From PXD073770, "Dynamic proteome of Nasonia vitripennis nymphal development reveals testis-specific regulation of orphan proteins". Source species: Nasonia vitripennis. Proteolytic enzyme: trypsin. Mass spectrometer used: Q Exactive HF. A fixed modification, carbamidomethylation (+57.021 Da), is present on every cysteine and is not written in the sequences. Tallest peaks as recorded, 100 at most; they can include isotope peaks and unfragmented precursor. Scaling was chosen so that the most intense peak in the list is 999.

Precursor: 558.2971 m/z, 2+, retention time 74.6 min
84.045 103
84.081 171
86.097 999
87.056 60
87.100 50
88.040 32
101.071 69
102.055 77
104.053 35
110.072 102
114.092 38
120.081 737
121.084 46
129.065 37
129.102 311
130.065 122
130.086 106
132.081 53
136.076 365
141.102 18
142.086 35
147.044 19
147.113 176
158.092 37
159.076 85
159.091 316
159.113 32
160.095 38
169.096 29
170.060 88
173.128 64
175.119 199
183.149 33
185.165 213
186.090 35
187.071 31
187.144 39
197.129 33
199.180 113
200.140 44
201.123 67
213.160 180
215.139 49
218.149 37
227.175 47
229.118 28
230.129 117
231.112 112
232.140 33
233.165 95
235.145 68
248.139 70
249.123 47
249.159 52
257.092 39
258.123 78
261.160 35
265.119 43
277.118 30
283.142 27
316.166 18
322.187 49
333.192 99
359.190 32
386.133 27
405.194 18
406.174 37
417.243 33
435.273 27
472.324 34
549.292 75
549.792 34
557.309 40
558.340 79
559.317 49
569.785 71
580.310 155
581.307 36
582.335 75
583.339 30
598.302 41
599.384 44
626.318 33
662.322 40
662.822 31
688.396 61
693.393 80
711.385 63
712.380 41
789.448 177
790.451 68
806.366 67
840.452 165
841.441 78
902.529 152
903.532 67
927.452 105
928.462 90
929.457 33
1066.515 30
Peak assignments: 175.119 = y1 | 417.243 = y3 | 580.310 = y4 | 693.393 = y5 | 840.452 = y6 | 158.092 = y1-NH3 | 258.123 = b2-H2O | 405.194 = b3-H2O | 406.174 = b3-NH3 | 101.071 = a1 | 248.139 = a2 | 549.292 = p-H2O 2+ | 84.045 = imm. E-H2O | 86.097 = imm. L/I | 102.055 = imm. E | 120.081 = imm. F | 136.076 = imm. Y | 87.100 = imm. L/I isotope | 121.084 = imm. F isotope | 549.792 = p-H2O 2+ isotope | 581.307 = y4 isotope
Possible identities:
#1 QFFIYIER: confident
Modified residues: none
Elemental formula: C55H78N12O13
Monoisotopic mass: 1114.5811 Da
Precursor mass error: -1.3 ppm
Bonds covered: 5 of 7
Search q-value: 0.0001